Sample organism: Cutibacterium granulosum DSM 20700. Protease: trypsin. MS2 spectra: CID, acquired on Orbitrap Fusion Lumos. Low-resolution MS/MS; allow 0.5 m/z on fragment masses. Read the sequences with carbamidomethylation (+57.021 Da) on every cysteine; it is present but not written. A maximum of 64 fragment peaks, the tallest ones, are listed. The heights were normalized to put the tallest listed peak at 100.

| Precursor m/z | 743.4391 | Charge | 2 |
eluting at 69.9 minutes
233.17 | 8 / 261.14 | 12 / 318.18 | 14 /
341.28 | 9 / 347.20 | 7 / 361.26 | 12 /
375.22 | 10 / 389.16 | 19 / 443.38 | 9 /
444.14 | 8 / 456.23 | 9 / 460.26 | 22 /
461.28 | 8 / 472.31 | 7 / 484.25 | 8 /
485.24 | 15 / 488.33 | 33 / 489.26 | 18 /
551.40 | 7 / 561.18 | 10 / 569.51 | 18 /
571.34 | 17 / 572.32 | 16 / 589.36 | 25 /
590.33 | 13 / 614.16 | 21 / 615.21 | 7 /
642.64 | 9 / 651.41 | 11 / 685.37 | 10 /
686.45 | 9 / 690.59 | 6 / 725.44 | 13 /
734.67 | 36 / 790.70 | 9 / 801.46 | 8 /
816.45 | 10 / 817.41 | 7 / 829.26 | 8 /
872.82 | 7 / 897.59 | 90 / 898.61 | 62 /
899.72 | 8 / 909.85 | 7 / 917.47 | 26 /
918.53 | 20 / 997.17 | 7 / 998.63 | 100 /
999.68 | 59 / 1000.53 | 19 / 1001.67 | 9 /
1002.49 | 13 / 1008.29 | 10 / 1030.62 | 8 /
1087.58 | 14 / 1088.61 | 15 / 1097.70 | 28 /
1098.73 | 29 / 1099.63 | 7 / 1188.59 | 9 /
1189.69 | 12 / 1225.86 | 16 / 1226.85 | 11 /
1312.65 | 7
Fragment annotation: y9 = 897.59; y10 +T = 998.63; y11 +V = 1097.70; y13 +GA = 1225.86; b2 +LF = 261.14; b3 +G = 318.18; b4 +A = 389.16; b5 +V = 488.33; b6 +T = 589.36; b6-H2O = 571.34; a2 = 233.17; a4 = 361.26; a5 = 460.26; prec-H2O^2 = 734.67; y9 iso1 = 898.61; y10 iso1 = 999.68; y13 iso1 = 1226.85
Proposed peptides:
1. LFGAVTPADIALAVK (98%)
Modified residues: none
Theoretical neutral mass: 1484.8603 Da
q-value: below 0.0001
Residues the ladder does not order: L1-F2, P7-K15